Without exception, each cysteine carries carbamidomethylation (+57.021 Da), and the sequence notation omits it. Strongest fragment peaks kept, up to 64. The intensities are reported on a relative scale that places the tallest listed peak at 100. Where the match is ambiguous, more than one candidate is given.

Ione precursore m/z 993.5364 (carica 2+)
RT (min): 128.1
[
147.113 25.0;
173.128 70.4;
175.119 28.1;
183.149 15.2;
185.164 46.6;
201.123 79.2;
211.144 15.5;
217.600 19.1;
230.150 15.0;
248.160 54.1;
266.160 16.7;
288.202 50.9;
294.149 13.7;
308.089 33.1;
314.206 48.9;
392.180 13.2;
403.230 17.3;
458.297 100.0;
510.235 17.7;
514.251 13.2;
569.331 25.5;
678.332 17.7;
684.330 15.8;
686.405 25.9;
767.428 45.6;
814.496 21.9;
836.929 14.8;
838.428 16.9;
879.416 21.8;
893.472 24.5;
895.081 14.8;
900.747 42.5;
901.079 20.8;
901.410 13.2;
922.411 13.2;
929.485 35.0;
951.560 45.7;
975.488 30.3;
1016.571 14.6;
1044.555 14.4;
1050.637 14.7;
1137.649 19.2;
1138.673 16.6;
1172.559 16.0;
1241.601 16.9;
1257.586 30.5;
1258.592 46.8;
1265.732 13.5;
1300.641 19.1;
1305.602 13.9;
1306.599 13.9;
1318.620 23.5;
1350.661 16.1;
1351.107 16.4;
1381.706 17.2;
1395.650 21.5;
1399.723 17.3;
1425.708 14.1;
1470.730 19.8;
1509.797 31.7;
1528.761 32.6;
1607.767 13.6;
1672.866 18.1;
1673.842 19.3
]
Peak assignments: 147.11 (y1); 248.16 (y2); 458.30 (y4); 686.41 (y6); 814.50 (y7); 951.56 (y8); 1050.64 (y9); 1137.65 (y10); 569.33 (y10²⁺); 1265.73 (y11); 1509.80 (y13); 1672.87 (y14); 836.93 (y14²⁺); 893.47 (y15²⁺); 201.12 (b2); 314.21 (b3); 1172.56 (b10); 1300.64 (b11); 1399.72 (b12); 1528.76 (b13); 230.15 (y2-H2O); 1381.71 (b12-H2O); 173.13 (a2); 183.15 (int PI-CO); 211.14 (int PI); 266.16 (int HK); 392.18 (int LYD)
Peptide: SILYDEQSVHKVEPITK (high)
Chemical formula: C89H144N22O29 | Mass error: +5.7 ppm | Intensity explained: 49% | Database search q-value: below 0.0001

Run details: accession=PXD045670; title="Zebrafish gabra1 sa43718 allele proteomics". This one is from Danio rerio. The sample: material: whole brain homogenate. The proteins were cleaved with trypsin. Data acquired on Q Exactive.